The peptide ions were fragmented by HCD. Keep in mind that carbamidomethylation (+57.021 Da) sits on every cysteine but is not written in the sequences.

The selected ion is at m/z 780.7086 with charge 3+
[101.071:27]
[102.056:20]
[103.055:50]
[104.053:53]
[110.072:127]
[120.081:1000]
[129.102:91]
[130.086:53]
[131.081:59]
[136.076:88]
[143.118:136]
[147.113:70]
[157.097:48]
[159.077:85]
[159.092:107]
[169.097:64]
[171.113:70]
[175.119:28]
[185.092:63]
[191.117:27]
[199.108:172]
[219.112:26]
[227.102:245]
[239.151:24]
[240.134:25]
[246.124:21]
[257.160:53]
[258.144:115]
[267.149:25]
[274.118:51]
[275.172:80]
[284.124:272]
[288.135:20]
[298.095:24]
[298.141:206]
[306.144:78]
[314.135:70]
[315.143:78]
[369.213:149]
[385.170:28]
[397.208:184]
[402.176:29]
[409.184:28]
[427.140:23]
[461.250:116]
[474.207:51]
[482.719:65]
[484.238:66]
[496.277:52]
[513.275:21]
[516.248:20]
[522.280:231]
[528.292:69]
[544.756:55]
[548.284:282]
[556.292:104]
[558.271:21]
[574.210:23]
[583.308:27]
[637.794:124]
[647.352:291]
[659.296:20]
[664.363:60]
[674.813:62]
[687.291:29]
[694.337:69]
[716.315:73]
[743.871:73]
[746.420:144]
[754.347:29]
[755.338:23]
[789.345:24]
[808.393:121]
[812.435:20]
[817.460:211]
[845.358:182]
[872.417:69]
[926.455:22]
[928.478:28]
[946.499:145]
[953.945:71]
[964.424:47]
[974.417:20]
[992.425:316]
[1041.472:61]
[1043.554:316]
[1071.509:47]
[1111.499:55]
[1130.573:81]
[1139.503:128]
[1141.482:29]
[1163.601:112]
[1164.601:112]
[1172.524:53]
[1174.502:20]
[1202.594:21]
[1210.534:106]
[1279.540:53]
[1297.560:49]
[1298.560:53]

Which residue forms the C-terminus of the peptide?
It is lysine (K).

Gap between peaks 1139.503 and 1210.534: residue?
The gap amounts to 71.031; the matching residue is alanine (A) at residue mass 71.037.

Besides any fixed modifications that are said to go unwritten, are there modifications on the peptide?
The answer is no.

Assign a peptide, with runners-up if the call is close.
  SAFLHCEFFASPEAVVSWQK 99%

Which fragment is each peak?
147.113 -> y1 | 275.172 -> y2 | 461.250 -> y3 | 548.284 -> y4 | 647.352 -> y5 | 746.420 -> y6 | 817.460 -> y7 | 946.499 -> y8 | 1043.554 -> y9 | 522.280 -> y9(2+) | 1130.573 -> y10 | 159.077 -> b2 | 306.144 -> b3 | 556.292 -> b5 | 716.315 -> b6 | 845.358 -> b7 | 992.425 -> b8 | 1139.503 -> b9 | 1210.534 -> b10 | 1297.560 -> b11 | 129.102 -> y1-18 | 130.086 -> y1-17 | 257.160 -> y2-18 | 258.144 -> y2-17 | 928.478 -> y8-18 | 513.275 -> y9-18(2+) | 288.135 -> b3-18 | 974.417 -> b8-18 | 1279.540 -> b11-18 | 131.081 -> a2 | 528.292 -> a5 | 1111.499 -> a9 | 143.118 -> int. AV-28 | 157.097 -> int. SP-28 | 171.113 -> int. AV | 185.092 -> int. SP | 191.117 -> int. AF-28 | 199.108 -> int. PE-28 | 219.112 -> int. AF | 227.102 -> int. PE | 246.124 -> int. SW-28 | 274.118 -> int. SW | 298.095 -> int. HC | 298.141 -> int. PEA | 314.135 -> int. SPE | 315.143 -> int. WQ | 385.170 -> int. ASPE | 397.208 -> int. PEAV | 402.176 -> int. SWQ | 427.140 -> int. HCE | 496.277 -> int. PEAVV | 574.210 -> int. HCEF | 583.308 -> int. PEAVVS | 101.071 -> immonium Q | 102.056 -> immonium E | 110.072 -> immonium H | 120.081 -> immonium F | 159.092 -> immonium W | 1298.560 -> b11+i

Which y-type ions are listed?
y1, y2, y3, y4, y5, y6, y7, y8, y9 and y10.

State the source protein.
Neural cell adhesion molecule L1-like protein (CHL1, O00533), residues 440 to 459.

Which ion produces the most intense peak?
The ion observed at m/z 120.081 is immonium F. It represents the immonium ion of phenylalanine.

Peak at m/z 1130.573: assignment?
The m/z 1130.573 peak is y10, meaning the last 10 residues (SPEAVVSWQK), charge 1+.